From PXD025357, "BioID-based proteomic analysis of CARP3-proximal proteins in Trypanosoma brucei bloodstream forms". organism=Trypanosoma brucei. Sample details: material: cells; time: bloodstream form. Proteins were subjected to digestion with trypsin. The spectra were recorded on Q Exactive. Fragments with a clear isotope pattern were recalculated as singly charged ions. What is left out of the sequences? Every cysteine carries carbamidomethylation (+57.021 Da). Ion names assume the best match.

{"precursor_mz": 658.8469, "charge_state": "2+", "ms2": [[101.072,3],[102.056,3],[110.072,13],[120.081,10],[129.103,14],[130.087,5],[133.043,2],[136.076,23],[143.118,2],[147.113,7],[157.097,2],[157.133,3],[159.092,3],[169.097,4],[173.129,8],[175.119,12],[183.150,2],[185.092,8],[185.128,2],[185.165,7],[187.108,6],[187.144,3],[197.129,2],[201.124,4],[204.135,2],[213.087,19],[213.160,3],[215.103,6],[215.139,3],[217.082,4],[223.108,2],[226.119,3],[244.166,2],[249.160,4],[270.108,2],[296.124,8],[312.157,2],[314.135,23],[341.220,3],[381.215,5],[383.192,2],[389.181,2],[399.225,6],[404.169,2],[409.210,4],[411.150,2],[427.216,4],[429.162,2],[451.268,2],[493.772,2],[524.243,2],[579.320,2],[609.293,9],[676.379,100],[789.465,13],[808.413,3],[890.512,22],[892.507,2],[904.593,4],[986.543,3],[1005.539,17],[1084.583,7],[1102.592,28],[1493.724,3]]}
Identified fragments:
676.379 y5
1102.592 y9
314.135 internal PDT
136.076 imm. Y
890.512 y7
213.087 internal DP
1005.539 y8
789.465 y6
175.119 y1
296.124 internal PDT-H2O
185.092 internal DP-CO
1084.583 y9-H2O
187.108 a2
215.103 b2
217.082 internal DT
187.144 internal TL-CO
215.139 internal TL
226.119 internal PQ
101.072 imm. Q
429.162 internal DPDT
579.320 y4
312.157 b3
197.129 internal TL-H2O
451.268 y3
389.181 internal PQY
Best candidate: VDPDTLPQYLR [very strong]
Elemental formula: C59H93N15O19
Explained intensity: 66%
Bonds covered: 8 of 10
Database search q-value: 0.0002
Neutral mass: 1315.679 Da